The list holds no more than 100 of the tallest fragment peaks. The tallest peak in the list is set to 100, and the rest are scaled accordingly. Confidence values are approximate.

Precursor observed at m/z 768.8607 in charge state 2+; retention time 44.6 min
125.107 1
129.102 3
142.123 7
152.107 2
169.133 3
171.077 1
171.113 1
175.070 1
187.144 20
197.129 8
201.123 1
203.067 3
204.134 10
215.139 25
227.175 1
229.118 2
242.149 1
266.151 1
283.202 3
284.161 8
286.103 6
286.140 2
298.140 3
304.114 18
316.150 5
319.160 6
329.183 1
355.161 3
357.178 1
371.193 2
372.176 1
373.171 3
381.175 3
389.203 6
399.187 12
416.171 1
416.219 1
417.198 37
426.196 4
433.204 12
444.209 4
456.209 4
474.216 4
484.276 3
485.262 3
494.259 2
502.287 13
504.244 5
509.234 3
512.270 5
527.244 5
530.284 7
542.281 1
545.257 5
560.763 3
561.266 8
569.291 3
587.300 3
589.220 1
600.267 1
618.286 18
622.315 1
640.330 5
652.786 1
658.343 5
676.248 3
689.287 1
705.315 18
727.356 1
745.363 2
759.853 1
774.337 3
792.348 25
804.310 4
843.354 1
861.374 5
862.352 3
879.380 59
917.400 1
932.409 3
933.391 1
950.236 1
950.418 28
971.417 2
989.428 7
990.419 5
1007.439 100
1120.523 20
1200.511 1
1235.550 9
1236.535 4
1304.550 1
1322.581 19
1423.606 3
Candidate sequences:
#1 LTSDLGASSSGGANN(deam)GK - very high, 98%
PTMs: deamidation on N15 | Precursor error: +0.3 ppm | Matched intensity: 85% | Cleavages seen: 14 of 16 | Residues whose order the peaks leave open: L1-T2, G16-K17
What each peak is:
y1-H2O: 129.102
int. LG: 171.113
int. SS: 175.070
a2: 187.144
b2-H2O: 197.129
int. DL-CO: 201.123
int. SD: 203.067
y2: 204.134
b2: 215.139
int. DL: 229.118
int. LGA: 242.149
b3-H2O: 284.161
int. TSD-H2O: 286.103
int. DLG: 286.140
int. SDL-H2O: 298.140
int. TSD: 304.114
int. SDL: 316.150
y3: 319.160
int. LGAS: 329.183
int. DLGA: 357.178
int. SDLG: 373.171
a4: 389.203
b4-H2O: 399.187
b4: 417.198
y4: 433.204
a5: 502.287
y5: 504.244
b5-H2O: 512.270
b5: 530.284
y13^2+: 560.763
y6: 561.266
b6-H2O: 569.291
b6: 587.300
y7: 618.286
b7-H2O: 640.330
y15-H2O^2+: 652.786
b7: 658.343
y8: 705.315
b8-H2O: 727.356
prec-H2O^2+: 759.853
y9-H2O: 774.337
y9: 792.348
y10-H2O: 861.374
y10-NH3: 862.352
y10: 879.380
y11-H2O: 932.409
y11-NH3: 933.391
y11: 950.418
y12-H2O: 989.428
y12-NH3: 990.419
y12: 1007.439
y13: 1120.523
y14: 1235.550
y15: 1322.581

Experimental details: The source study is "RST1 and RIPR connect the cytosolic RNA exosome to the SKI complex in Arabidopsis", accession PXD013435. Species of origin: Arabidopsis thaliana. Co-immunoprecipitation proteomics in Arabidopsis flower buds to identify partners of the cytosolic RNA exosome. GFP-tagged RST1, RIPR, RRP41, RRP45B/CER7 and RRP45A were used as baits, compared with control IPs (wild type or free GFP with anti-GFP antibodies, and anti-HA IPs). Experimental condition: strain: Col-0; material: flower buds. The digesting enzyme was trypsin. The mass spectrometer was Q Exactive.